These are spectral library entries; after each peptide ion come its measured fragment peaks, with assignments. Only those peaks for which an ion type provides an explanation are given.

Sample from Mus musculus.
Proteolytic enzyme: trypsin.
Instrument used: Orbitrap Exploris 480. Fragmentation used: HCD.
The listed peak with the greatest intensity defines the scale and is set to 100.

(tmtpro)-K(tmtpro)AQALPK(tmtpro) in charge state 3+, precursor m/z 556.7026
1) 548.370,100 "y2"
2) 504.326,54 "b4++"
3) 468.808,39 "b3++"
4) 560.868,23 "b5++"
5) 451.318,21 "y1"
6) 1007.645,20 "b4"
7) 305.214,18 "intact tag"
8) 404.779,13 "b2++"
9) 936.612,13 "b3"
10) 737.514,10 "b1"
11) 661.453,10 "y3"
12) 860.553,9 "y5"
13) 732.493,7 "y4"
Chance of being right: 99%

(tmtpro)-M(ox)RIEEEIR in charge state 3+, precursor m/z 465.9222
1) 444.590,100 "prec-CH4SO+++"
2) 288.202,82 "y2"
3) 175.118,57 "y1"
4) 788.411,28 "y6"
5) 546.286,27 "y4"
6) 675.327,24 "y5"
7) 158.092,15 "y1-NH3"
8) 417.244,15 "y3"
9) 472.759,10 "y7++"
10) 271.175,10 "y2-NH3"
11) 657.317,9 "y5-H2O"
12) 305.213,7 "intact tag"
13) 927.485,7 "y7-NH3"
14) 554.785,6 "b6++"
15) 591.322,5 "b2-NH3"
16) 490.264,5 "b5++"
17) 528.276,4 "y4-H2O"
Chance of being right: 99%

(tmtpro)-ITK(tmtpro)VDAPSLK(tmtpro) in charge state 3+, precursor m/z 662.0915
1) 748.487,100 "y4"
2) 583.374,90 "b5++"
3) 819.525,83 "y5"
4) 451.320,40 "y1"
5) 934.550,37 "y6"
6) 418.296,36 "b1"
7) 305.213,28 "intact tag"
8) 618.893,26 "b6++"
9) 476.326,25 "b3++"
10) 651.434,20 "y3"
11) 1165.742,17 "b5"
12) 519.344,16 "b2"
13) 390.301,16 "a1"
14) 564.404,15 "y2"
15) 710.935,14 "b8++"
16) 1033.615,12 "y7"
17) 748.449,10 "internal-TK(tmtpro)VD"
18) 783.994,9 "y9++"
19) 758.472,9 "b9-H2O++"
Chance of being right: 99%

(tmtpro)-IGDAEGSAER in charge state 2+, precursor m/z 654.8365
1) 719.329,100 "y7"
2) 175.118,53 "y1"
3) 519.250,47 "y5"
4) 590.344,30 "b3"
5) 891.376,25 "y9"
6) 418.297,18 "b1"
7) 305.213,14 "intact tag"
8) 661.381,14 "b4"
9) 790.424,11 "b5"
10) 934.477,8 "b7"
11) 390.302,8 "a1"
12) 847.445,7 "b6"
13) 158.092,6 "y1-NH3"
14) 358.170,6 "y3-NH3"
15) 645.832,6 "prec-H2O++"
16) 916.470,6 "b7-H2O"
17) 201.086,6 "internal-AE"
18) 502.224,5 "y5-NH3"
19) 287.134,5 "y2-NH3"
20) 834.355,5 "y8"
21) 648.292,5 "y6"
22) 1005.515,4 "b8"
23) 462.229,4 "y4"
24) 373.134,4 "internal-GDAE"
25) 762.430,3 "a5"
26) 817.330,3 "y8-NH3"
27) 375.197,3 "y3"
28) 304.160,3 "y2"
29) 345.139,3 "internal-AEGS"
30) 701.318,3 "y7-H2O"
31) 906.481,3 "a7"
32) 702.299,3 "y7-NH3"
33) 444.218,2 "y4-H2O"
Chance of being right: 99%